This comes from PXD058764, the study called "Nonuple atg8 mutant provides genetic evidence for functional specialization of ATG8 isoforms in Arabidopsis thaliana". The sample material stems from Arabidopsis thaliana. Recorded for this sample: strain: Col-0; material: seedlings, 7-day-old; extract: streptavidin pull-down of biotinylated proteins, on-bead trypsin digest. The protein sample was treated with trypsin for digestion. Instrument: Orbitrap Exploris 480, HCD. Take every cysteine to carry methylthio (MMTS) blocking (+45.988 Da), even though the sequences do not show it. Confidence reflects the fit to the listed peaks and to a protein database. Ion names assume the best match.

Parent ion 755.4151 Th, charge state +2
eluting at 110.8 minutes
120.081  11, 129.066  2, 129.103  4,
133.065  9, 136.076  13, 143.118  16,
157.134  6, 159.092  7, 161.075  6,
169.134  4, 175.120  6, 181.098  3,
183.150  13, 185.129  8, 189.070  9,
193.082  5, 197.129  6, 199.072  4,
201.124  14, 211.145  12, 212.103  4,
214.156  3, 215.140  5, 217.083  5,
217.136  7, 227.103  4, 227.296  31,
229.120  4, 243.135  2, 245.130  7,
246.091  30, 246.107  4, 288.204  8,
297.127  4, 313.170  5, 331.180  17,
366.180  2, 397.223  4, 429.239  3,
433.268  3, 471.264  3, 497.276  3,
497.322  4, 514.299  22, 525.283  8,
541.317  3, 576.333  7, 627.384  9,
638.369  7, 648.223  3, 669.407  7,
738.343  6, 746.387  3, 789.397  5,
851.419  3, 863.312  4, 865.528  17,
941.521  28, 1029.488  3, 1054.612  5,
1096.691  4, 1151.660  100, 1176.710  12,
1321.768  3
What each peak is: y(9) at 1151.66, b(3) at 246.09, y(7) at 941.52, y(4) at 514.30, IP-CO internal at 183.15, IP internal at 211.15, b(2) at 189.07, y(5) at 627.38, y(2) at 288.20, PLWQ internal at 525.28, PLWQI internal at 638.37, y(9) 2+ at 576.33, imm W at 159.09, a(2) at 161.08, y(1) at 175.12, y(8) at 1054.61, EI-CO internal at 215.14, PLW internal at 397.22, PE internal at 227.10, LWQI internal at 541.32, y(11) at 1321.77, y(4)-NH3 at 497.28, y(7) 2+ at 471.26, EI internal at 243.14
Sequence: GMGIPLWQIPEIR (prob. 50%); or GMGIPLWQIPELR (prob. 50%)
The I/L forms fit the peaks equally well.